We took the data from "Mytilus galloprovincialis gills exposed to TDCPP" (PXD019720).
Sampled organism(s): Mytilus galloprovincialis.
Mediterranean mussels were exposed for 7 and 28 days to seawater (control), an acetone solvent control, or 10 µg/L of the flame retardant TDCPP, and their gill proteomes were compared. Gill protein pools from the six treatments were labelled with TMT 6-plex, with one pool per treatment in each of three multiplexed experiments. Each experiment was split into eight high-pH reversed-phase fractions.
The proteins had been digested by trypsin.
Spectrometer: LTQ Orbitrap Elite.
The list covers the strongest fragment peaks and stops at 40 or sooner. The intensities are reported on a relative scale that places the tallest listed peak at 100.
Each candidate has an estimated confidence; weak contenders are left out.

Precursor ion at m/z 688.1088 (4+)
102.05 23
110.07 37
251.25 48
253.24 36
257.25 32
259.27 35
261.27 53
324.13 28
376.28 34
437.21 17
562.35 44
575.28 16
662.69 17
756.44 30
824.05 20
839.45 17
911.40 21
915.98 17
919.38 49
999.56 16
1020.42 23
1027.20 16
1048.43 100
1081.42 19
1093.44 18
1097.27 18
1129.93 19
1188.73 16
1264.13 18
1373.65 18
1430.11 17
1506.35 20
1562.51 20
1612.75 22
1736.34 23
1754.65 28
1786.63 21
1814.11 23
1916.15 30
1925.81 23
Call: (tmt)-QGC(cam)NDDEILAVLGHELGHWK(tmt) [90%]
PTMs: a TMT 6/10/11-plex tag on the N-terminus, carbamidomethylation on C3 and a TMT 6/10/11-plex tag on K20
Elemental formula: C115[13C]8H191N31[15N]2O36S
Monoisotopic mass: 2748.4059 Da
Precursor mass error: +0.1 ppm
Share of listed intensity explained: 37%
Bonds covered: 6 of 19
Protein's organism: Mytilus galloprovincialis
Measured neutral mass: 2748.406 Da
Order taken from the database: Q1-C3, N4-D6, I8-L16, G17-H18
Annotated peaks:
- immonium E, 102.05
- immonium H, 110.07
- int. GHE, 324.13
- y1, 376.28
- int. LGHE, 437.21
- y2, 562.35
- b3, 575.28
- y4, 756.44
- b6, 919.38
- a7, 1020.42
- b7, 1048.43